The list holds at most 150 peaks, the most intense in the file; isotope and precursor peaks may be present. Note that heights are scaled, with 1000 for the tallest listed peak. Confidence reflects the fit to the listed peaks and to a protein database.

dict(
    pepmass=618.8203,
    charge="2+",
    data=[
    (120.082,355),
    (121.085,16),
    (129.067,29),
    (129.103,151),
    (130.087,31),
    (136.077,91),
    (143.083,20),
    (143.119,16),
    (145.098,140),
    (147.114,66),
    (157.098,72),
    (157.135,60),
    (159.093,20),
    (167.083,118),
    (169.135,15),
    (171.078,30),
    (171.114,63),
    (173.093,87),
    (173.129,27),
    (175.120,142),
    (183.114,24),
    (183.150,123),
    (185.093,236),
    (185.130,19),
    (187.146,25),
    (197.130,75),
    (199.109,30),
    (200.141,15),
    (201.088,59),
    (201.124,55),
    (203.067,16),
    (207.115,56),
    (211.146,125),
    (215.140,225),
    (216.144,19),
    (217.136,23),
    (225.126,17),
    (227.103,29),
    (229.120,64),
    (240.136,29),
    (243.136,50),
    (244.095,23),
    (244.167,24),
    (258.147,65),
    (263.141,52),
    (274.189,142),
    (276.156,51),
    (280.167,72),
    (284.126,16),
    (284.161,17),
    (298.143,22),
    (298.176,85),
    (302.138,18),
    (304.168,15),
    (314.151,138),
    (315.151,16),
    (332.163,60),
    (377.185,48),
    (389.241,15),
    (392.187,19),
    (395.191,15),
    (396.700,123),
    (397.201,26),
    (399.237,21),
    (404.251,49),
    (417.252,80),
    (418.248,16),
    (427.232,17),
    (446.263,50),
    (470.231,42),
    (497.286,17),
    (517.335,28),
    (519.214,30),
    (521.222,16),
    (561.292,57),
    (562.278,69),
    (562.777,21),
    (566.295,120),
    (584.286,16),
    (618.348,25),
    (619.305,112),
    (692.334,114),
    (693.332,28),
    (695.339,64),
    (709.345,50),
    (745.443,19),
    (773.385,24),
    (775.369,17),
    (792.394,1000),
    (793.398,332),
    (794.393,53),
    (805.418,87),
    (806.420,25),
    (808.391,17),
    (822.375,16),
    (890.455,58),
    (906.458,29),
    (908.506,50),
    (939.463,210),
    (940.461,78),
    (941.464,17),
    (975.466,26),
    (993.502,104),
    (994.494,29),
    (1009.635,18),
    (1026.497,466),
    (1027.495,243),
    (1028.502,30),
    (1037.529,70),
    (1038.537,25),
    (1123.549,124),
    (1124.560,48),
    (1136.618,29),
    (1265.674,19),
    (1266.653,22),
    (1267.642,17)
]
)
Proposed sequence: LPSFPEYEVR
Est. probability: 99%
Not ruled out: nothing close
Calculated mass: 1235.6186 Da | Intensity explained: 61% | Bonds covered: 8 of 9
Fragment matches: 120.082 F immonium | 121.085 F immonium isotope | 136.077 Y immonium | 157.098 internal PS-CO | 167.083 internal PS-H2O | 175.120 y1 | 183.150 a2 | 185.093 internal PS | 199.109 internal PE-CO | 201.124 internal EV-CO | 211.146 b2 | 227.103 internal PE | 229.120 internal EV | 274.189 y2 | 280.167 b3-H2O | 298.176 b3 | 314.151 internal PSF-H2O | 315.151 internal PSF-H2O isotope | 332.163 internal PSF | 392.187 internal YEV | 396.700 y6++ | 397.201 y6++ isotope | 427.232 b4-H2O | 470.231 y7++ | 519.214 internal PEYE | 562.278 y9++ | 562.777 y9++ isotope | 566.295 y4 | 695.339 y5 | 775.369 y6-NH3 | 792.394 y6 | 793.398 y6 isotope | 939.463 y7 | 940.461 y7 isotope | 941.464 y7 2nd isotope | 1026.497 y8 | 1027.495 y8 isotope | 1028.502 y8 2nd isotope | 1123.549 y9 | 1124.560 y9 isotope

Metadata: The sample was taken from Arabidopsis thaliana. The enzyme used for digestion was trypsin. Run on Q Exactive.